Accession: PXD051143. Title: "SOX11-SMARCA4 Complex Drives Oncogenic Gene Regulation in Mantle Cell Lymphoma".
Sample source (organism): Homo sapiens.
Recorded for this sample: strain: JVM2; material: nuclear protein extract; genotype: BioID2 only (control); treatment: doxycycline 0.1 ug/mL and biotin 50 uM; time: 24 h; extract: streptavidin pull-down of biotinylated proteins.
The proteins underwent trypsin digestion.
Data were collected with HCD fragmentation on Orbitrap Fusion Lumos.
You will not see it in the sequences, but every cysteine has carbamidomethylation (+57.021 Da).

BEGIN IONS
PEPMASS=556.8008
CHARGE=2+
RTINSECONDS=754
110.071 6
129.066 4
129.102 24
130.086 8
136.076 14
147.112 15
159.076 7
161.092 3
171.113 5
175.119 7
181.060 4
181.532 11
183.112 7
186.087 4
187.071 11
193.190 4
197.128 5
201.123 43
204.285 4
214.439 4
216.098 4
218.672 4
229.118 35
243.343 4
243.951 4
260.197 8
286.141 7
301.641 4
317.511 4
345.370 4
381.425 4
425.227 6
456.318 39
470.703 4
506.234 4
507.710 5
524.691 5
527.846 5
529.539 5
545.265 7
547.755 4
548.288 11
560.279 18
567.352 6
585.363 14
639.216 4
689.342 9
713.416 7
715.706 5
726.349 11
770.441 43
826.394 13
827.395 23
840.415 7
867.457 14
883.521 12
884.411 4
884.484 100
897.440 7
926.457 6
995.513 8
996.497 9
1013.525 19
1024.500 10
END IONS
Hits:
1) VENGQEPVIK 0.99
PTMs: none | Monoisotopic mass: 1111.5873 Da | Precursor mass error: -0.3 ppm | Explained intensity: 58% | Protein match: Double-stranded RNA-specific adenosine deaminase (ADAR, P55265) | Location: 409-418 | Protein's organism: Homo sapiens | Precursor neutral mass: 1111.587 Da | Residues whose order the peaks leave open: P7-V8
Marked peaks:
m/z 884.484: y8
m/z 201.123: a2
m/z 770.441: y7
m/z 456.318: y4
m/z 229.118: b2
m/z 129.102: y1-H2O
m/z 1013.525: y9
m/z 147.112: y1
m/z 867.457: y8-NH3
m/z 585.363: y5
m/z 548.288: precursor-NH3(2+)
m/z 996.497: y9-NH3
m/z 130.086: y1-NH3
m/z 260.197: y2
m/z 995.513: y9-H2O
m/z 713.416: y6
m/z 567.352: y5-H2O
m/z 197.128: PV internal
m/z 186.087: GQ internal